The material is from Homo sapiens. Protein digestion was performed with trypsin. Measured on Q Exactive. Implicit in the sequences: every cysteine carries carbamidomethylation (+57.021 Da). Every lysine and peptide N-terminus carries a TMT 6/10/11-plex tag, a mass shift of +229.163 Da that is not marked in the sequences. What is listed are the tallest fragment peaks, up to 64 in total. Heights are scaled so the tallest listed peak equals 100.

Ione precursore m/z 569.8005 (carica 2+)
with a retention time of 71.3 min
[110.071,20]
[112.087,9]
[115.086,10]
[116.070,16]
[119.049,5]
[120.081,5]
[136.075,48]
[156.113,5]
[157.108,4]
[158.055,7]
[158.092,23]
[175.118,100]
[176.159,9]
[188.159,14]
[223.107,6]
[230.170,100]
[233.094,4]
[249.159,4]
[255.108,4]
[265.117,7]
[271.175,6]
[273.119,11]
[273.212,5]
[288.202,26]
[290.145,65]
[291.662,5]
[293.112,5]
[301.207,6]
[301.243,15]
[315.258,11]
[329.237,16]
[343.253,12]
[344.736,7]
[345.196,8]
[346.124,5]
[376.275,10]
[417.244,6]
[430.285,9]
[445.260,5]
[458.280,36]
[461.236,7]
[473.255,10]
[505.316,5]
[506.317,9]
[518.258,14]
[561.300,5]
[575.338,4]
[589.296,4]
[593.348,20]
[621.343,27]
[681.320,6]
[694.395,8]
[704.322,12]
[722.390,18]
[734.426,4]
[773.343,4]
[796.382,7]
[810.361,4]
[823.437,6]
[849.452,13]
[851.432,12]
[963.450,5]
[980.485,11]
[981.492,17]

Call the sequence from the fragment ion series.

Precursor neutral mass is 1137.586 Da (m/z 569.8005, charge state 2+).

Start at 19.018 (water plus a proton) and follow the y series from the C-terminus:
y1 175.118: +156.100 = R
y2 290.145: +115.027 = D
y4 518.258: +228.113 = maybe D + L/I, or E + V, or M + P; order not shown
y5 681.320: +163.062 = Y
y6 810.361: +129.041 = E
Last y ion to MH+: 328.23 = V with the terminal +229.16

b ladder as read from the N-terminus, with a proton (1.007) as the base:
b1 329.237: +328.230 = V with the terminal +229.16
b2 458.280: +129.043 = E
b3 621.343: +163.063 = Y
b4 734.426: +113.083 = L/I
b5 849.452: +115.026 = D
Subtract the last b ion from the whole peptide (MH+, less water): 271.13 = maybe D + R; order not shown

The matching sequence is VEYLDDR, which has a calculated mass of 1137.587 Da. The steps do not tell L from I, so the letters chosen there are not shown by the ladders.

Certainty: 99%
Ions assigned: 175.118 is y1+, 230.170 is tag ion, 290.145 is y2+, 136.075 is imm. Y, 458.280 is b2+, 621.343 is b3+, 158.092 is y1-NH3+, 593.348 is a3+, 329.237 is b1+, 301.243 is a1+, 518.258 is y4+, 849.452 is b5+, 273.119 is y2-NH3+, 112.087 is imm. R-NH3, 430.285 is a2+, 265.117 is internal EY-CO, 681.320 is y5+, 293.112 is internal EY, 734.426 is b4+, 810.361 is y6+, 157.108 is y1-H2O+